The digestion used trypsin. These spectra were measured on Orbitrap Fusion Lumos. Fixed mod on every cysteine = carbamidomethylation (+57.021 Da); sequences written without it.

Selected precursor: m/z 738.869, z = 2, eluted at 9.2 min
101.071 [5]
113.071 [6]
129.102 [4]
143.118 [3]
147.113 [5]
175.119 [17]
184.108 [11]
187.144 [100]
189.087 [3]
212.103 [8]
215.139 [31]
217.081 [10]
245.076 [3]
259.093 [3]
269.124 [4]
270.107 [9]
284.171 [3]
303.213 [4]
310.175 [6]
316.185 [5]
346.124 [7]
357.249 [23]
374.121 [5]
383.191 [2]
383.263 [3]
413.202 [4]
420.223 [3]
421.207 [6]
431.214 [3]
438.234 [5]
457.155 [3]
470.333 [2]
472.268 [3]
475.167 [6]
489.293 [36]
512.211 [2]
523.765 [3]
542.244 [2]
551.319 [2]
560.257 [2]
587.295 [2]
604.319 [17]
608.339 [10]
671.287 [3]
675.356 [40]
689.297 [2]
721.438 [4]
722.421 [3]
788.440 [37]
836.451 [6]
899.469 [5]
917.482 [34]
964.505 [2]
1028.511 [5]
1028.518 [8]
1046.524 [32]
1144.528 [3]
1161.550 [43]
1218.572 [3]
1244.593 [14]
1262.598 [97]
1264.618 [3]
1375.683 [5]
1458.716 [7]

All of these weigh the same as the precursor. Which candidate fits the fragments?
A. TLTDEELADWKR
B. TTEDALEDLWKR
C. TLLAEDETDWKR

Answer: A, TLTDEELADWKR. The counts of b and y ions that match are 17 for A, 4 for B and 7 for C.

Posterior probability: 0.99
Interpreted peaks: 175.12 y1, 187.14 a2, 189.09 internal TD-CO, 215.14 b2, 217.08 internal TD, 245.08 internal DE, 259.09 internal EE, 303.21 y2, 316.19 b3, 346.12 internal TDE, 374.12 internal DEE, 413.20 b4-H2O, 431.21 b4, 472.27 y3-NH3, 475.17 internal TDEE, 489.29 y3, 523.77 y8++, 542.24 b5-H2O, 560.26 b5, 587.30 y4-NH3, 604.32 y4, 671.29 b6-H2O, 675.36 y5, 689.30 b6, 788.44 y6, 899.47 y7-H2O, 917.48 y7, 1028.52 y8-H2O, 1046.52 y8, 1144.53 y9-NH3, 1161.55 y9, 1244.59 y10-H2O, 1262.60 y10, 1375.68 y11